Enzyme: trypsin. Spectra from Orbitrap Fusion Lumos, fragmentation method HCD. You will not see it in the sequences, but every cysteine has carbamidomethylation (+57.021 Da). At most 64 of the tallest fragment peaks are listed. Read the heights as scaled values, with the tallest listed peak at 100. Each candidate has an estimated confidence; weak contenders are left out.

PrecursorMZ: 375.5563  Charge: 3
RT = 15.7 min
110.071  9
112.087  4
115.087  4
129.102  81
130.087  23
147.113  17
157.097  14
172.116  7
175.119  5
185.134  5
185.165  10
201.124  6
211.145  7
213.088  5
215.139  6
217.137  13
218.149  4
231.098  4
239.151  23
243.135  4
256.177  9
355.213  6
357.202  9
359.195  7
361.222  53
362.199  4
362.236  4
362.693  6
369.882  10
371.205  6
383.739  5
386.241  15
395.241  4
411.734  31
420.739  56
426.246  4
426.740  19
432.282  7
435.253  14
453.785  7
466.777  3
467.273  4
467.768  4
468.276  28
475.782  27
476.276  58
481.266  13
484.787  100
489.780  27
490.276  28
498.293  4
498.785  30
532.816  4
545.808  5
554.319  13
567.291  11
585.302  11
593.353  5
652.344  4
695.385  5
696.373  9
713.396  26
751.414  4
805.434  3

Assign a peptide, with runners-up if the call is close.
  (+43.01)-LVRPTRPDK (confidence 90%)

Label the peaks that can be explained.
147.113 -> y(1) | 359.195 -> y(3) | 713.396 -> y(6) | 357.202 -> y(6)++ | 435.253 -> y(7)++ | 484.787 -> y(8)++ | 157.097 -> b(1) | 383.739 -> b(6)++ | 489.780 -> b(8)++ | 130.087 -> y(1)-NH3 | 695.385 -> y(6)-H2O | 696.373 -> y(6)-NH3 | 426.246 -> y(7)-H2O++ | 426.740 -> y(7)-NH3++ | 475.782 -> y(8)-H2O++ | 476.276 -> y(8)-NH3++ | 395.241 -> b(3)-NH3 | 481.266 -> b(8)-NH3++ | 129.102 -> a(1) | 369.882 -> precursor-NH3+++ | 213.088 -> int PD | 256.177 -> int VR | 567.291 -> int PTRPD | 112.087 -> Imm-R-NH3 | 490.276 -> b(8)++ isotope